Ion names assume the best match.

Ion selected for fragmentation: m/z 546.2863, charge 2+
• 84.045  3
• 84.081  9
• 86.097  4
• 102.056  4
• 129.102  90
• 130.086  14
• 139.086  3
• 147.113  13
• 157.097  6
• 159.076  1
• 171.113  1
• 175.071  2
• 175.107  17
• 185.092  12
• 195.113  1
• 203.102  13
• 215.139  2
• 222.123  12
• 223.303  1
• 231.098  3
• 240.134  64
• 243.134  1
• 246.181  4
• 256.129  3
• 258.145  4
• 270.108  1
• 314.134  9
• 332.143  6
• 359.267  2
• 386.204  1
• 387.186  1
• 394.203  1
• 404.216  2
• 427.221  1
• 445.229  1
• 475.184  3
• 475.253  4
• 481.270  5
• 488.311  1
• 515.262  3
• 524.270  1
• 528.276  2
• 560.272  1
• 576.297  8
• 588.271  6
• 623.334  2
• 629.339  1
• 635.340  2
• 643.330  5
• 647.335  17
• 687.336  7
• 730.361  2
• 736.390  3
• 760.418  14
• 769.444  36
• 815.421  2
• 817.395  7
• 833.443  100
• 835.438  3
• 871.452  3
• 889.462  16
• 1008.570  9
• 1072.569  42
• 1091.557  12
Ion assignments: 147.113: y1; 404.216: y3; 475.253: y4; 576.297: y5; 647.335: y6; 760.418: y7; 889.462: y8; 203.102: b2; 332.143: b3; 445.229: b4; 129.102: y1-H2O; 130.086: y1-NH3; 258.145: y2-H2O; 386.204: y3-H2O; 387.186: y3-NH3; 871.452: y8-H2O; 185.092: b2-H2O; 314.134: b3-H2O; 427.221: b4-H2O; 175.107: a2; 1091.557: parent; 84.045: immonium E-H2O; 84.081: immonium K-NH3; 86.097: immonium L/I; 102.056: immonium E
Peptide candidates:
#1 TTELATAQEK (probable)
Chemical formula: C45H78N12O19; Calculated mass: 1090.5506 Da; Matched intensity: 44%; Bond coverage: 7 of 9; Neutral mass: 1090.558 Da; Order not fixed by the main ion series: Q8-E9

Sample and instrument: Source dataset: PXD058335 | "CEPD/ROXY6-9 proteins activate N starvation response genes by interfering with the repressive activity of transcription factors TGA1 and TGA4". The sample analysed here came from Arabidopsis thaliana. Conditions of this sample: strain: Col-0; material: root; treatment: biotin 150 µM, 1 h; extract: streptavidin pull-down of biotinylated proteins. The protein sample was treated with trypsin for digestion. Tandem mass spectra were obtained on Q Exactive HF. Charge deconvolution was applied to those fragments whose charge was readable.